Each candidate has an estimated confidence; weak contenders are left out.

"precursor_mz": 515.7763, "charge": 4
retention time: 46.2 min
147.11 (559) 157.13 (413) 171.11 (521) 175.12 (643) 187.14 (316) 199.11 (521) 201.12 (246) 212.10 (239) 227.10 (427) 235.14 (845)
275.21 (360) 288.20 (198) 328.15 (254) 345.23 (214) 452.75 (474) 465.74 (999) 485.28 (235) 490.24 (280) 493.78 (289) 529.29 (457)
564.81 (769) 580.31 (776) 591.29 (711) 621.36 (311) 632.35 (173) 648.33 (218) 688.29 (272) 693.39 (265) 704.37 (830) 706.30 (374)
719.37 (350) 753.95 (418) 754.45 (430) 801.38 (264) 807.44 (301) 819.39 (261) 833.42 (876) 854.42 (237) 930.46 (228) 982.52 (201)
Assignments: {"147.11": "y1", "275.21": "y2", "754.45": "y6", "493.78": "y8 2+", "529.29": "y9 2+", "564.81": "y10 2+", "621.36": "y11 2+", "706.30": "b6", "819.39": "b7", "688.29": "b6-H2O", "801.38": "b7-H2O"}
Peptide matches:
1) EFKGDEILAATMRPPEKK, probability 90%
Formula: C91H150N24O28S; Precursor mass error: -0.5 ppm; Intensity explained: 26%; Cleavages seen: 8 of 17; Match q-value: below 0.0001; Protein match: RING-type E3 ubiquitin-protein ligase PPIL2 (Ppil2, Q9D787); Organism: Mus musculus; Neutral mass: 2059.076 Da; Residues the ladder does not order: E1-E6, T11-M12, R13-E16
Another precursor seems to contribute: TPELTWER/2 at m/z 516.26, with y1 175.12, b2 199.11, b3 328.15, y3 490.24, y4 591.29, y5 704.37, y6 833.42

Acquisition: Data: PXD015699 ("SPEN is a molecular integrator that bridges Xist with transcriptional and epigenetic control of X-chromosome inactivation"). Source species: Mus musculus. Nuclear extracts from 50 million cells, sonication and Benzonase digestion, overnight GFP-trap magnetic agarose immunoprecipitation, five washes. Sample conditions: material: nuclear extract; extract: GFP-trap immunoprecipitate. Proteolysis was carried out with trypsin. Measured on Q Exactive HF-X (HCD).